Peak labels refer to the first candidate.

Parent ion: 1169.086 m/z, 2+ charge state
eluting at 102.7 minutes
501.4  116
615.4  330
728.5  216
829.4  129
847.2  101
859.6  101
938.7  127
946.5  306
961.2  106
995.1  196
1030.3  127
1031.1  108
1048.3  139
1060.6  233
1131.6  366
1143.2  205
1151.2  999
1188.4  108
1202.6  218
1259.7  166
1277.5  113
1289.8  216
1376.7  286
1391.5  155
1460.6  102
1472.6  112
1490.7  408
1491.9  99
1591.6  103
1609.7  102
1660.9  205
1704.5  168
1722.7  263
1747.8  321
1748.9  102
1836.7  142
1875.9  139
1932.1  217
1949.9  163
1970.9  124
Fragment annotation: 501.4: y4; 615.4: y5; 728.5: y6; 859.6: y7; 946.5: y8; 1060.6: y9; 1131.6: y10; 1202.6: y11; 1289.8: y12; 1376.7: y13; 1490.7: y14; 1660.9: y16; 1747.8: y17; 1875.9: y18; 938.7: y18^2; 995.1: y19^2; 847.2: b8; 961.2: b9; 1048.3: b10; 1277.5: b13; 1391.5: b14; 1609.7: b16; 1722.7: b17; 1836.7: b18; 1949.9: b19; 1472.6: y14-H2O; 1970.9: y19-H2O; 829.4: b8-H2O; 1188.4: b12-H2O; 1259.7: b13-H2O; 1460.6: b15-H2O; 1591.6: b16-H2O; 1932.1: b19-H2O; 1030.3: b10-H2O or y20^2; 1491.9: y14+i; 1748.9: y17+i
Best candidate: NYALQSGLNSSAANSMLNLVNR
Confidence: very high, 99%
PTMs: none; Theoretical neutral mass: 2336.1543 Da; Matched intensity: 81%; Stretches of unproven order: N1-A3, G7-L8, V20-R22

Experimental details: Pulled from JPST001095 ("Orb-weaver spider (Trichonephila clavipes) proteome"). The sample comes from Trichonephila clavipes. Conditions of this sample: material: dragline silk. Digestion of the proteins employed trypsin. Which instrument? LTQ Orbitrap. MS2 resolution: low (0.5 m/z tolerance).